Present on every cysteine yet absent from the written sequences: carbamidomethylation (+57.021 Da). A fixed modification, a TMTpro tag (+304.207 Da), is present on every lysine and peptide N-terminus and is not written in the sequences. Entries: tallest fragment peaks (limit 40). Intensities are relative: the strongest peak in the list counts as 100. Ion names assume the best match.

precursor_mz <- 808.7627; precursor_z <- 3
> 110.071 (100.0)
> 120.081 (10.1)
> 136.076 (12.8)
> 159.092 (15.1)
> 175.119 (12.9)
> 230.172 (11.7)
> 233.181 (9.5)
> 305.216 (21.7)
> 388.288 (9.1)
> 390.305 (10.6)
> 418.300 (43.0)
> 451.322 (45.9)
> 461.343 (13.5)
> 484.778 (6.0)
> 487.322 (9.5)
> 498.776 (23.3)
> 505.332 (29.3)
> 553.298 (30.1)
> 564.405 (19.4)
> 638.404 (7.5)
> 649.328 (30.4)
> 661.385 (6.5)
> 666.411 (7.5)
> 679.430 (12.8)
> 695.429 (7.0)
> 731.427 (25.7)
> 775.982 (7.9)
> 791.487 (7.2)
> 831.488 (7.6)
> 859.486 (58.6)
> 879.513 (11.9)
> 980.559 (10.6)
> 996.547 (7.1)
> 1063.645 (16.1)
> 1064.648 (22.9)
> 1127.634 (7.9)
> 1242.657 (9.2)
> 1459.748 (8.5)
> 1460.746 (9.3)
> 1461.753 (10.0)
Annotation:
ion	m/z
y1 +K	451.322
y2 +L	564.405
y3 +D	679.430
y5 +AE	879.513
y6 +T	980.559
y7 +F	1127.634
y8 +D	1242.657
b1 +I	418.300
b2 +S	505.332
b4 +PE	731.427
b5 +Q	859.486
b6 +H	996.547
b6^2	498.776
b8^2 +WD	649.328
b2-H2O	487.322
a1	390.305
a5	831.488
imm. H	110.071
imm. F	120.081
imm. W	159.092
tag ion	305.216
Interpretation: ISPEQHWDFTAEDLK
Posterior probability: 0.99
Mods: only the fixed ones
Mass error: +1.8 ppm
Explained intensity: 70%
Backbone bonds with an ion: 12 of 14
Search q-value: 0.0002
From protein: Dual specificity mitogen-activated protein kinase kinase 4 (MAP2K4, P45985)
Precursor neutral mass: 2423.266 Da
Order not shown by the fragments: P3-E4, A11-E12

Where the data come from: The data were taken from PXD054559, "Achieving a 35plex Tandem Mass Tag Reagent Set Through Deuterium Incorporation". The origin of the sample is Homo sapiens. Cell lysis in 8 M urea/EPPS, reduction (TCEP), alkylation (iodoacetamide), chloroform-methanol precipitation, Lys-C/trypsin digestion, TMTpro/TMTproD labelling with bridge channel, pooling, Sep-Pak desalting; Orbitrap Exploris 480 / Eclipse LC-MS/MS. Recorded for this sample: material: cells. The proteins had been digested by trypsin. Fragmentation: HCD.